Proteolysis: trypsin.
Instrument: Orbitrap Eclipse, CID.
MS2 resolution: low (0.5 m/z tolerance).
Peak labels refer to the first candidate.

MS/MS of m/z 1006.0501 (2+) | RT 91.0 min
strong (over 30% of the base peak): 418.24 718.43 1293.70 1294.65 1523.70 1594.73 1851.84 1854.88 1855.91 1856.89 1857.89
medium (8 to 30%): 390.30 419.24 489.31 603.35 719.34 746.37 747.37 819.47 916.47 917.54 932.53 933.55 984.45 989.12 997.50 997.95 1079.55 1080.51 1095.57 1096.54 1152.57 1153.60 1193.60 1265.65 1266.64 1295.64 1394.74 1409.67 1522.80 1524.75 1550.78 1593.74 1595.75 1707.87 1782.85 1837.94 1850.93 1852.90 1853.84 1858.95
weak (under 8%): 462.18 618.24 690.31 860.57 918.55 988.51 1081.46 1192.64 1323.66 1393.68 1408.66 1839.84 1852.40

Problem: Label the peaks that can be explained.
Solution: y3 (462.18), y5 (618.24), y7 (746.37), y9 (916.47), y10 (1079.55), y11 (1192.64), y12 (1293.70), y13 (1408.66), y14 (1522.80), y15 (1593.74), b1 (418.24), b2 (489.31), b3 (603.35), b4 (718.43), b5 (819.47), b6 (932.53), b7 (1095.57), b8 (1152.57), b9 (1265.65), b11 (1393.68), a1 (390.30), a4 (690.31), b1+i (419.24), b4+i (719.34), b6+i (933.55)

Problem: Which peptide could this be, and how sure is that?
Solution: [TMTpro]-IANDTLYGLGAGVWTR
Reliability: 99%
Lower-ranked matches: -

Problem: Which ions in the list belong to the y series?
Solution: y3, y5, y7, y9, y10, y11, y12, y13, y14 and y15.